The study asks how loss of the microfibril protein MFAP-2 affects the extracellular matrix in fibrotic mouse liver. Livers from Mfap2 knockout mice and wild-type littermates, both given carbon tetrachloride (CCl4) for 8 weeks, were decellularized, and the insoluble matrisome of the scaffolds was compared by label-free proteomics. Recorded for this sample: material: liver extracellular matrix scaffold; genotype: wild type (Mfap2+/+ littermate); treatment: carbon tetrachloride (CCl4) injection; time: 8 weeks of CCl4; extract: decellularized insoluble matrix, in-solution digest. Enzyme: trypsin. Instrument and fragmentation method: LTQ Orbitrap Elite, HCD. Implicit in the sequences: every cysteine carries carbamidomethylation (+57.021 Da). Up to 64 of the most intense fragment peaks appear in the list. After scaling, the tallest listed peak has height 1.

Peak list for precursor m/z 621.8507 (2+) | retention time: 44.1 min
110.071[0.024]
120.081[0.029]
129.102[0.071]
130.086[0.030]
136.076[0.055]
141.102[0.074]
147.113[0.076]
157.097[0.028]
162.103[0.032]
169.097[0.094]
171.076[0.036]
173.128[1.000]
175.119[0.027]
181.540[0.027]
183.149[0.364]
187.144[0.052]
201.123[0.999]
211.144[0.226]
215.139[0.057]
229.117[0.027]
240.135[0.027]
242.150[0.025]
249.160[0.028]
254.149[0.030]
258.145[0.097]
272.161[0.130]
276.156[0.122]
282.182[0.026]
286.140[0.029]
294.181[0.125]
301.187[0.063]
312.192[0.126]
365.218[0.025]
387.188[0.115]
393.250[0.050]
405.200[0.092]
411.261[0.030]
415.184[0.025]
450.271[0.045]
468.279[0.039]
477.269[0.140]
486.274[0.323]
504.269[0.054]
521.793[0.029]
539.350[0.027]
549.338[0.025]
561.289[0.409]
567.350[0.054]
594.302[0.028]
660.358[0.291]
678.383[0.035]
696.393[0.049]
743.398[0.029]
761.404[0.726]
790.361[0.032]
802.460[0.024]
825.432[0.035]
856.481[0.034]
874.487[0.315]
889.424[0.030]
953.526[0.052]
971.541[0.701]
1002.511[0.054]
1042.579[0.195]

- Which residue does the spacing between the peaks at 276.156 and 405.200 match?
  Gap: 129.044 | Match: glutamine (Q) with deamidation | Residue mass: 129.043

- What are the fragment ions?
  y1-H2O+ = 129.10, y1-NH3+ = 130.09, internal AP-CO = 141.10, y1+ = 147.11, internal VG = 157.10, internal AP = 169.10, a2+ = 173.13, internal PL-CO = 183.15, internal LT-CO = 187.14, b2+ = 201.12, internal PL = 211.14, internal LT = 215.14, internal VQ[Deamidated] = 229.12, b3-H2O+ = 254.15, y2-H2O+ = 258.15, b3+ = 272.16, y2+ = 276.16, internal LAP = 282.18, internal GVQ[Deamidated] = 286.14, internal PLT-H2O = 294.18, internal PLT = 312.19, y3-H2O+ = 387.19, y3+ = 405.20, internal PLTV = 411.26, internal GVQ[Deamidated]E = 415.18, internal PLTVG = 468.28, y9-H2O++ = 477.27, y9++ = 486.27, y4+ = 504.27, y10++ = 521.79, y5+ = 561.29, internal PLTVGV = 567.35, y6+ = 660.36, y7-H2O+ = 743.40, y7+ = 761.40, y8-H2O+ = 856.48, y8+ = 874.49, y9-H2O+ = 953.53, y9+ = 971.54, y10+ = 1042.58

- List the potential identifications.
  SLAPLTVGVQ[Deamidated]EK (almost certain)

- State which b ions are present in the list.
  b2 and b3.

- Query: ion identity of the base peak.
  At m/z 173.128: a2+, corresponding to the first 2 residues (SL), charge 1+, minus CO.

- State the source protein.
  Apolipoprotein A-IV (Apoa4, P06728), residues 222 to 233.

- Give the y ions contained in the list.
  y1, y2, y3, y4, y5, y6, y7, y8, y9 and y10.